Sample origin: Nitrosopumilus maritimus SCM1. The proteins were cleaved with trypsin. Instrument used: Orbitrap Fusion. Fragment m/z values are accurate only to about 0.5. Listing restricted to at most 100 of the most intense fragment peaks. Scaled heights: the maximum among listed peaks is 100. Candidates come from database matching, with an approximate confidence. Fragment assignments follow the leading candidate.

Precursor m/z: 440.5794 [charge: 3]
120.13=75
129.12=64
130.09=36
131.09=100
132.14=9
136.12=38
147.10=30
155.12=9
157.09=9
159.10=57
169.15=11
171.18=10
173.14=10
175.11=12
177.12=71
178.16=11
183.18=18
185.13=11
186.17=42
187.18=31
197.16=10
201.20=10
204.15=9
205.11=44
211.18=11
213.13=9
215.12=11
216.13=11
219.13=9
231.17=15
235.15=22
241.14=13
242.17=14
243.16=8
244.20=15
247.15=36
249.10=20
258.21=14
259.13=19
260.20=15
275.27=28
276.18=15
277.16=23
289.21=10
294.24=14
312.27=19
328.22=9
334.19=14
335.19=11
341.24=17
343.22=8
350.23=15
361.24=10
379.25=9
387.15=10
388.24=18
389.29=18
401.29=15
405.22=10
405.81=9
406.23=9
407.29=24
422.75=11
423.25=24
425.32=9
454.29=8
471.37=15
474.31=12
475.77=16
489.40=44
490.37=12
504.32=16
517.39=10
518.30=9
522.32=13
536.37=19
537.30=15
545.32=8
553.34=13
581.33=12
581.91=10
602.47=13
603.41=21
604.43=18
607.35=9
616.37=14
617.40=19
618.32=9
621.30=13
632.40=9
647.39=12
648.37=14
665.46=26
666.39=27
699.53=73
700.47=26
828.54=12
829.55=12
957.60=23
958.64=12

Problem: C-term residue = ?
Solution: Lysine [K].

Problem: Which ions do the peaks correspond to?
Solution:
* 147.10 = y1 +K
* 275.27 = y2 +K
* 489.40 = y4 +TI
* 602.47 = y5 +I
* 699.53 = y6 +P
* 350.23 = y6²⁺
* 828.54 = y7 +E
* 957.60 = y8 +E
* 581.33 = y10²⁺ +GF
* 159.10 = b2 +SA
* 621.30 = b6
* 129.12 = y1-H2O
* 258.21 = y2-NH3
* 471.37 = y4-H2O
* 131.09 = a2
* 120.13 = imm F
* 490.37 = y4 isotope
* 700.47 = y6 isotope
* 958.64 = y8 isotope

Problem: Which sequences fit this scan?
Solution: {"SAGFEEPITIKK": "99%"}

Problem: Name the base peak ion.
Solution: The identity of the m/z 131.09 peak is a2: the first 2 residues (SA), charge 1+, minus CO.

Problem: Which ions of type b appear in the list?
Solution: b2 and b6.